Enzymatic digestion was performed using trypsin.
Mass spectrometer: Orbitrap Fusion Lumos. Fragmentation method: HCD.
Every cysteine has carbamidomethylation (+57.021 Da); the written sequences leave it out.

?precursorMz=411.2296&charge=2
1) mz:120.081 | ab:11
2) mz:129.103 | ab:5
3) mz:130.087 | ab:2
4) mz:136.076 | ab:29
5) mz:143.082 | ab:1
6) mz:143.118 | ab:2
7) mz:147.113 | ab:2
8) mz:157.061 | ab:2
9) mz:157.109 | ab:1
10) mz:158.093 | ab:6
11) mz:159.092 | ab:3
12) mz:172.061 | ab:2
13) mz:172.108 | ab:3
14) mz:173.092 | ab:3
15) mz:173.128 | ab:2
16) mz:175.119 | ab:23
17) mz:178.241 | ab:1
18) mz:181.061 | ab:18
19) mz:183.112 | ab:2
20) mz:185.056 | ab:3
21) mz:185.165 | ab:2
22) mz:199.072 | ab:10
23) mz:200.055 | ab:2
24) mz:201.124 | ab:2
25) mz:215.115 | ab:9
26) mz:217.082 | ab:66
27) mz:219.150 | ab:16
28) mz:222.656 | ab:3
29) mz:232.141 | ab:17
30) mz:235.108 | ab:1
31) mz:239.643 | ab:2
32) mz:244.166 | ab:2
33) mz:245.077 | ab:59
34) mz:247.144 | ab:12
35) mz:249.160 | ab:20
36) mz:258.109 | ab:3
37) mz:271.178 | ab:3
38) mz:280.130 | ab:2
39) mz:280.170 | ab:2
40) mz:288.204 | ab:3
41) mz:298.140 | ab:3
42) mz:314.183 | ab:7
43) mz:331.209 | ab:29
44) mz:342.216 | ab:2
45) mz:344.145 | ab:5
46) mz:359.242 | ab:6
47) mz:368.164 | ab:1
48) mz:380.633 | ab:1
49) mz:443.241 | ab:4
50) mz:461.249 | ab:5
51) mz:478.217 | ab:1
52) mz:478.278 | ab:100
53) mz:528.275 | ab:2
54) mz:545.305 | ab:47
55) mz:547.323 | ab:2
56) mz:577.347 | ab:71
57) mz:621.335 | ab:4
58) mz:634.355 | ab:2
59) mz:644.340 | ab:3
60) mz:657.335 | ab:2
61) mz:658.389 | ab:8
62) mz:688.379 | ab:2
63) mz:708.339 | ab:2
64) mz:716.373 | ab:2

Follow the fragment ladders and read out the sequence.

Charge 2+ and m/z 411.2296 put the neutral mass of the precursor at 820.445 Da.

The y series is read from the C-terminus and starts from water plus a proton (19.018):
y1 175.119: +156.101 = R
y2 288.204: +113.085 = L/I
y3 359.242: +71.038 = A
y 545.305: +186.063 = possibly W, or A + D, or E + G (order not shown)
y 658.389: +113.084 = L/I
Gap between the last y ion and the whole peptide (MH+): 163.06 = Y

Putting the steps together: YL{186.063}ALR. This is not a full sequence. Any L could be I.

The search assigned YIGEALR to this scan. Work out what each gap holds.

Gap 186.063 -> GE (186.064)
The peptide's calculated mass is 820.444 Da.

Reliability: confident, 98%
Peak annotations: 175.12 y1; 288.20 y2; 359.24 y3; 545.31 y5; 658.39 y6; 157.11 y1-18; 158.09 y1-17; 271.18 y2-17; 342.22 y3-17; 528.28 y5-17; 249.16 a2; 258.11 internal GEA; 136.08 imm. Y
Likely co-fragmented peptide: DEVFVGR [z=2] - 232.14 y2; 245.08 b2; 331.21 y3; 344.15 b3; 478.28 y4; 577.35 y5